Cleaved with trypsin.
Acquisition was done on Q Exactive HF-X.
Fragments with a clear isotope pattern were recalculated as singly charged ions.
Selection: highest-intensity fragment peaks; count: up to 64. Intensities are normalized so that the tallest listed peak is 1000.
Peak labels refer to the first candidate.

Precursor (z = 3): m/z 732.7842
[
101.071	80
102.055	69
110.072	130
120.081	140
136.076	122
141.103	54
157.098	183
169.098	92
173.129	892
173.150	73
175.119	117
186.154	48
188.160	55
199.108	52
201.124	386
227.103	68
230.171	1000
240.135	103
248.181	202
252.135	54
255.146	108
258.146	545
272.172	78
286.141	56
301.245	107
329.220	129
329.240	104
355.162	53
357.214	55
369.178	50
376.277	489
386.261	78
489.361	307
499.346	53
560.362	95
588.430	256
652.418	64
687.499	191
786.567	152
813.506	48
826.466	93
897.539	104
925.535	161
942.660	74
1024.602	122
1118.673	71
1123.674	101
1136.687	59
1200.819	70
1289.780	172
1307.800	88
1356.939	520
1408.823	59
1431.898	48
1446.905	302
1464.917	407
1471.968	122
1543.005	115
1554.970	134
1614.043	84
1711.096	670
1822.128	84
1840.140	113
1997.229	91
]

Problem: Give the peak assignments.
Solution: y1 at 376.277, y2 at 489.361, y3 at 588.430, y4 at 687.499, y5 at 786.567, y7 at 942.660, y9 at 1356.939, y10 at 1471.968, y11 at 1543.005, y12 at 1614.043, y13 at 1711.096, y14 at 1840.140, b2 at 201.124, b3 at 258.146, b4 at 357.214, y14-18 at 1822.128, b3-18 at 240.135, a2 at 173.129, a4 at 329.220, internal PA-28 at 141.103, internal VG at 157.098, internal PA at 169.098, internal EP-28 at 199.108, internal EP at 227.103, internal GVE at 286.141, internal PAAD at 355.162, internal EPAA at 369.178, imm. E at 102.055, intact tag at 230.171

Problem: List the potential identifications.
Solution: TVGVEPAADGK(+229.16)GVVVVIK(+229.16), probability 99%